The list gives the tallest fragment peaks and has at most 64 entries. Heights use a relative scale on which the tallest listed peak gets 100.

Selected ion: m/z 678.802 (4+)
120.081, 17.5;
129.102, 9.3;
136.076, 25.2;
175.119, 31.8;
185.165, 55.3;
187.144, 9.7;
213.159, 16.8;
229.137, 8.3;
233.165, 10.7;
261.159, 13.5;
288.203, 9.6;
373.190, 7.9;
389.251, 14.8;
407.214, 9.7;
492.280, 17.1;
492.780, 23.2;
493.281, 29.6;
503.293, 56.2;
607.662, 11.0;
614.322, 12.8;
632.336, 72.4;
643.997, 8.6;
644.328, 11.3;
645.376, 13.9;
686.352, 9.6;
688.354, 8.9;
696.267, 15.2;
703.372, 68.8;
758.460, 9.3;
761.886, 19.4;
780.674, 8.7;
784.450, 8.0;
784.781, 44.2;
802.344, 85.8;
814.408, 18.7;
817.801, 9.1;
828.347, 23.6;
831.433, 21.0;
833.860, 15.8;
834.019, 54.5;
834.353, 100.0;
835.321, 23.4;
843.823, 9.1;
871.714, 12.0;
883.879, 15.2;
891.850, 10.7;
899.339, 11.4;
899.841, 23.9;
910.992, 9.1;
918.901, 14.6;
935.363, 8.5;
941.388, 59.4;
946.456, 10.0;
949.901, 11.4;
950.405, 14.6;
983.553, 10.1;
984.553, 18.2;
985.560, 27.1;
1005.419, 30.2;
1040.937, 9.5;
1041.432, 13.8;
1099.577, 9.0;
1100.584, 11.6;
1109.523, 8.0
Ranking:
  VLC[Carbamidomethyl]TEC[Carbamidomethyl]IGIGAIYDYDQAENTLR and a calcium ion in place of two protons (+37.947 Da), position not fixed by the fragments, probability 0.90
Protein: Condensin complex subunit capg-1 (capg-1, G5EFJ4)
Location: 735-757
Taxon: Caenorhabditis elegans
Measured neutral mass: 2711.179 Da
Ion assignments: 136.08 = immonium Y; 175.12 = y1; 185.17 = a2; 213.16 = b2; 288.20 = y2; 373.19 = b3; 389.25 = y3; 407.21 = y7-H2O(2+); 503.29 = y4; 614.32 = y5-H2O; 632.34 = y5; 686.35 = y6-NH3; 703.37 = y6; 814.41 = y7-NH3; 831.43 = y7; 833.86 = y14(2+); 918.90 = y16(2+); 946.46 = y8; 1109.52 = y9

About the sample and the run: The origin of the sample is Caenorhabditis elegans. The sample: treatment: BS3 cross-linking; dose: 0.5 mM BS3; extract: in-gel trypsin digest of cross-linked bands. Protease used: trypsin. Acquired on Orbitrap Ascend.